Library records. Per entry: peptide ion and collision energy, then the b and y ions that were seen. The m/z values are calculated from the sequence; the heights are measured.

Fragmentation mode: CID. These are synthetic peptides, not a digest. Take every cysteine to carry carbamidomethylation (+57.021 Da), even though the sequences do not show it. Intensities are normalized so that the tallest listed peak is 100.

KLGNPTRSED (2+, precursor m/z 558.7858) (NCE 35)
#1 242.186 / 6% (b2)
#2 255.655 / 1% (b5++)
#3 299.208 / 5% (b3)
#4 350.119 / 2% (y3)
#5 352.664 / 4% (y6++)
#6 384.230 / 8% (b7++)
#7 409.686 / 2% (y7++)
#8 413.251 / 8% (b4)
#9 427.746 / 5% (b8++)
#10 492.267 / 60% (b9++)
#11 494.738 / 5% (y9++)
#12 506.221 / 4% (y4)
#13 510.303 / 4% (b5)
#14 607.268 / 3% (y5)
#15 611.351 / 2% (b6)
#16 704.321 / 95% (y6)
#17 767.452 / 6% (b7)
#18 818.364 / 14% (y7)
#19 854.484 / 1% (b8)
#20 875.385 / 100% (y8)
#21 988.469 / 64% (y9)

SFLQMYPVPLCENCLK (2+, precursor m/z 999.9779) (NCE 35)
#1 348.192 / 2% (b3)
#2 476.250 / 3% (b4)
#3 534.270 / 1% (y4)
#4 607.291 / 7% (b5)
#5 663.313 / 2% (y5)
#6 696.836 / 2% (y11++)
#7 770.354 / 26% (b6)
#8 823.344 / 6% (y6)
#9 826.386 / 4% (y13++)
#10 867.407 / 2% (b7)
#11 882.928 / 3% (y14++)
#12 936.428 / 1% (y7)
#13 956.462 / 2% (y15++)
#14 966.475 / 25% (b8)
#15 1033.480 / 61% (y8)
#16 1132.549 / 2% (y9)
#17 1176.612 / 4% (b10)
#18 1229.602 / 100% (y10)
#19 1336.643 / 1% (b11)
#20 1392.665 / 25% (y11)
#21 1465.685 / 1% (b12)
#22 1523.705 / 7% (y12)

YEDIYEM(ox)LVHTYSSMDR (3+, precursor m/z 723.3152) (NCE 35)
#1 293.113 / 11% (b2)
#2 408.140 / 16% (b3)
#3 421.186 / 2% (y3)
#4 498.714 / 12% (y8++)
#5 508.218 / 2% (y4)
#6 521.224 / 8% (b4)
#7 548.248 / 4% (y9++)
#8 595.250 / 11% (y5)
#9 604.790 / 4% (y10++)
#10 655.292 / 3% (b10++)
#11 678.308 / 12% (y11++)
#12 684.288 / 7% (b5)
#13 705.816 / 30% (b11++)
#14 742.829 / 16% (y12++)
#15 758.314 / 3% (y6)
#16 787.348 / 5% (b12++)
#17 813.330 / 5% (b6)
#18 824.361 / 77% (y13++)
#19 830.864 / 2% (b13++)
#20 859.361 / 3% (y7)
#21 874.380 / 1% (b14++)
#22 880.903 / 19% (y14++)
#23 938.416 / 100% (y15++)
#24 939.900 / 44% (b15++)
#25 960.366 / 2% (b7)
#26 996.420 / 4% (y8)
#27 997.413 / 4% (b16++)
#28 1002.938 / 10% (y16++)
#29 1073.450 / 2% (b8)
#30 1172.518 / 3% (b9)

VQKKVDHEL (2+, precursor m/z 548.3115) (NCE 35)
#1 228.134 / 27% (b2)
#2 242.666 / 13% (b4++)
#3 257.119 / 6% (y4++)
#4 261.145 / 3% (y2)
#5 356.229 / 5% (b3)
#6 398.203 / 59% (y3)
#7 418.243 / 16% (b7++)
#8 434.748 / 14% (y7++)
#9 482.764 / 100% (b8++)
#10 484.324 / 8% (b4)
#11 498.777 / 12% (y8++)
#12 513.230 / 19% (y4)
#13 583.393 / 15% (b5)
#14 612.299 / 16% (y5)
#15 698.420 / 54% (b6)
#16 740.394 / 50% (y6)
#17 835.478 / 14% (b7)
#18 868.489 / 64% (y7)
#19 964.521 / 2% (b8)

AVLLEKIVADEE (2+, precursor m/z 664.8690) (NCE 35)
#1 277.103 / 8% (y2)
#2 284.197 / 5% (b3)
#3 392.130 / 16% (y3)
#4 397.281 / 4% (b4)
#5 402.211 / 2% (y7++)
#6 433.789 / 2% (b8++)
#7 463.167 / 54% (y4)
#8 466.732 / 1% (y8++)
#9 469.308 / 5% (b9++)
#10 526.324 / 10% (b5)
#11 562.235 / 23% (y5)
#12 579.816 / 21% (y10++)
#13 591.342 / 26% (b11++)
#14 629.350 / 10% (y11++)
#15 654.419 / 7% (b6)
#16 675.320 / 5% (y6)
#17 767.503 / 18% (b7)
#18 803.415 / 7% (y7)
#19 866.571 / 100% (b8)
#20 932.457 / 9% (y8)
#21 937.608 / 45% (b9)
#22 1045.541 / 9% (y9)
#23 1052.635 / 21% (b10)
#24 1158.625 / 7% (y10)
#25 1181.678 / 12% (b11)

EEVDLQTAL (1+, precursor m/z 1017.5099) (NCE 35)
#1 358.161 / 2% (b3)
#2 432.245 / 6% (y4)
#3 473.188 / 1% (b4)
#4 545.329 / 2% (y5)
#5 586.272 / 7% (b5)
#6 660.356 / 2% (y6)
#7 714.330 / 24% (b6)
#8 759.425 / 3% (y7)
#9 815.378 / 27% (b7)
#10 886.415 / 100% (b8)

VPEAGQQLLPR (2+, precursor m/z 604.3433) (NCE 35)
#1 197.128 / 2% (b2)
#2 272.172 / 21% (y2)
#3 326.171 / 3% (b3)
#4 385.256 / 12% (y3)
#5 397.208 / 3% (b4)
#6 498.340 / 6% (y4)
#7 554.809 / 100% (y10++)
#8 582.288 / 4% (b6)
#9 626.398 / 6% (y5)
#10 710.347 / 4% (b7)
#11 754.457 / 4% (y6)
#12 811.478 / 18% (y7)
#13 823.431 / 6% (b8)
#14 882.516 / 18% (y8)
#15 936.515 / 15% (b9)
#16 1011.558 / 13% (y9)
#17 1108.611 / 2% (y10)

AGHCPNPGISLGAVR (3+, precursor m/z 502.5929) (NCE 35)
#1 173.116 / 2% (y3++)
#2 175.119 / 1% (y1)
#3 201.627 / 2% (y4++)
#4 258.169 / 2% (y5++)
#5 274.187 / 2% (y2)
#6 301.685 / 4% (y6++)
#7 319.129 / 2% (b6++)
#8 345.224 / 7% (y3)
#9 358.227 / 3% (y7++)
#10 367.656 / 2% (b7++)
#11 396.166 / 30% (b8++)
#12 402.246 / 100% (y4)
#13 426.155 / 4% (b4)
#14 435.264 / 29% (y9++)
#15 452.708 / 99% (b9++)
#16 496.224 / 23% (b10++)
#17 515.330 / 21% (y5)
#18 540.812 / 1% (y11++)
#19 552.766 / 33% (b11++)
#20 581.277 / 9% (b12++)
#21 602.362 / 65% (y6)
#22 616.796 / 6% (b13++)
#23 620.827 / 2% (y12++)
#24 637.251 / 14% (b6)
#25 666.330 / 3% (b14++)
#26 715.446 / 11% (y7)
#27 772.468 / 3% (y8)
#28 791.325 / 5% (b8)
#29 869.520 / 2% (y9)
#30 904.409 / 4% (b9)
#31 991.441 / 1% (b10)

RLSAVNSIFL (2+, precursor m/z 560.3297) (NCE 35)
#1 279.170 / 59% (y2)
#2 364.706 / 2% (b7++)
#3 392.254 / 1% (y3)
#4 421.248 / 22% (b8++)
#5 428.262 / 2% (b4)
#6 479.286 / 2% (y4)
#7 494.782 / 97% (b9++)
#8 527.330 / 6% (b5)
#9 593.329 / 2% (y5)
#10 641.373 / 3% (b6)
#11 728.405 / 5% (b7)
#12 841.489 / 100% (b8)
#13 988.557 / 7% (b9)

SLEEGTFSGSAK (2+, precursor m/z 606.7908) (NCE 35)
#1 201.123 / 30% (b2)
#2 218.150 / 3% (y2)
#3 305.182 / 6% (y3)
#4 330.166 / 23% (b3)
#5 362.203 / 23% (y4)
#6 377.690 / 2% (y8++)
#7 449.235 / 39% (y5)
#8 459.209 / 30% (b4)
#9 506.733 / 64% (y10++)
#10 516.230 / 9% (b5)
#11 563.275 / 4% (y11++)
#12 596.304 / 44% (y6)
#13 617.278 / 5% (b6)
#14 697.352 / 22% (y7)
#15 754.373 / 92% (y8)
#16 764.346 / 9% (b7)
#17 851.378 / 9% (b8)
#18 883.416 / 89% (y9)
#19 908.400 / 5% (b9)
#20 995.432 / 9% (b10)
#21 1012.458 / 100% (y10)
#22 1066.469 / 6% (b11)

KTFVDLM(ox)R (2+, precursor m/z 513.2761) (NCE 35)
#1 175.119 / 19% (y1)
#2 230.150 / 7% (b2)
#3 322.154 / 2% (y2)
#4 377.218 / 4% (b3)
#5 398.705 / 4% (y6++)
#6 426.220 / 5% (b7++)
#7 435.238 / 47% (y3)
#8 449.229 / 4% (y7++)
#9 476.287 / 9% (b4)
#10 550.265 / 28% (y4)
#11 591.314 / 32% (b5)
#12 649.334 / 23% (y5)
#13 704.398 / 2% (b6)
#14 796.402 / 61% (y6)
#15 851.433 / 11% (b7)
#16 897.450 / 100% (y7)

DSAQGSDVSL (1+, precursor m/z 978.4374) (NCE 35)
#1 459.183 / 5% (b5)
#2 546.215 / 5% (b6)
#3 577.283 / 4% (y6)
#4 661.242 / 15% (b7)
#5 705.341 / 13% (y7)
#6 760.311 / 100% (b8)
#7 776.378 / 8% (y8)
#8 847.343 / 44% (b9)
#9 863.411 / 2% (y9)

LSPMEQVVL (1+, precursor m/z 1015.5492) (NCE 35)
#1 458.297 / 2% (y4)
#2 558.259 / 2% (b5)
#3 587.340 / 1% (y5)
#4 686.318 / 6% (b6)
#5 785.386 / 56% (b7)
#6 815.433 / 39% (y7)
#7 884.455 / 100% (b8)